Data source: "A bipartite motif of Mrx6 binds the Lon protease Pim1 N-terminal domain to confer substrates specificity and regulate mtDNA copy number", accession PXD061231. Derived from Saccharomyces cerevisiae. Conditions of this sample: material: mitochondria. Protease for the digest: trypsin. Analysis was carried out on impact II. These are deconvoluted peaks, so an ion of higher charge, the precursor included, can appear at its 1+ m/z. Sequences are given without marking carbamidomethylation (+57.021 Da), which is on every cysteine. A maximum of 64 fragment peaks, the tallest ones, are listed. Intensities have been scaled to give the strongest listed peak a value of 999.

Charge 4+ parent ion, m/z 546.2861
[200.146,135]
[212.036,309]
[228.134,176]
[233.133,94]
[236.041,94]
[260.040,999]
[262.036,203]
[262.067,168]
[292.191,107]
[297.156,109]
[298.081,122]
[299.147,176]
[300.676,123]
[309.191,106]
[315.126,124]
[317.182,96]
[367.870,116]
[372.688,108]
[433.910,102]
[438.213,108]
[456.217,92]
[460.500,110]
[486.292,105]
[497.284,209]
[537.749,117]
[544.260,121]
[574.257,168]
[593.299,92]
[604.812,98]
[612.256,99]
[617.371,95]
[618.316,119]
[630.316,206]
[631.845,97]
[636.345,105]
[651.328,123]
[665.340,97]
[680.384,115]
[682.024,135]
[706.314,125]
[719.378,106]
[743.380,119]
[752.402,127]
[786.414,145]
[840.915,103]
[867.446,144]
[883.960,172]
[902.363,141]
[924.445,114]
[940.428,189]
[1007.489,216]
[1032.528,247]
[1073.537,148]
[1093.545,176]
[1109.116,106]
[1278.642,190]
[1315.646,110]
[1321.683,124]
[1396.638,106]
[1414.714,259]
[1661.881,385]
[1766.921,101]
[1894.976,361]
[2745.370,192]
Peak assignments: 617.371: y5; 309.191: y5++; 1766.921: y15; 883.960: y15++; 1894.976: y17 +GA; 300.676: y5-NH3++; 1661.881: y14-H2O; 1032.528: y19-NH3++
Best match: TSVGASQQNHVDIDINSLKR
Certainty: about even
Other candidates: -